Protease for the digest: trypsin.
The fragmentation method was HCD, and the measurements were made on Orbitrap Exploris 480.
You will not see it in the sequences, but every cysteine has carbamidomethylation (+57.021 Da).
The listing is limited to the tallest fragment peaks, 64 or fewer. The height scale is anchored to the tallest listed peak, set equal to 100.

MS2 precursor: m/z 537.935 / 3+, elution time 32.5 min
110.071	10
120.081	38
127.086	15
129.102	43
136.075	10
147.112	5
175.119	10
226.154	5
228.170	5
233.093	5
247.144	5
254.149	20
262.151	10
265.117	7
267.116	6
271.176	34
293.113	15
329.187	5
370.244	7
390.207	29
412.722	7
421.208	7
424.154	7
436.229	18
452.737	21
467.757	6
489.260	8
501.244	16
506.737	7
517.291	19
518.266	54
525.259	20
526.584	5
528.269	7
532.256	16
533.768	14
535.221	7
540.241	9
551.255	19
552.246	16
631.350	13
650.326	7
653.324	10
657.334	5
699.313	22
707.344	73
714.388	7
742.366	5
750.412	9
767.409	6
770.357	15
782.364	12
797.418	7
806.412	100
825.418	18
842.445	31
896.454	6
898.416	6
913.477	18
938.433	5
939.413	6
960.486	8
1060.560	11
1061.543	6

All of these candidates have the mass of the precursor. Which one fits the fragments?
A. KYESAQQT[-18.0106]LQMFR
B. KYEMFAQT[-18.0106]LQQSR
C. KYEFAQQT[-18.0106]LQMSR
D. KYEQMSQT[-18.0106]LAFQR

Chosen: B (KYEMFAQT[-18.0106]LQQSR).

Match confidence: 90%
Peak annotations: 175.12 (y1+), 262.15 (y2+), 390.21 (y3+), 518.27 (y4+), 631.35 (y5+), 714.39 (y6+), 842.45 (y7+), 913.48 (y8+), 1060.56 (y9+), 742.37 (y12++), 421.21 (b3+), 552.25 (b4+), 699.31 (b5+), 770.36 (b6+), 898.42 (b7+), 501.24 (y4-NH3+), 825.42 (y7-NH3+), 412.72 (y7-H2O++), 896.45 (y8-NH3+), 535.22 (b4-NH3+), 532.26 (precursor-NH3+++), 424.15 (int. YEM), 120.08 (imm. F), 136.08 (imm. Y)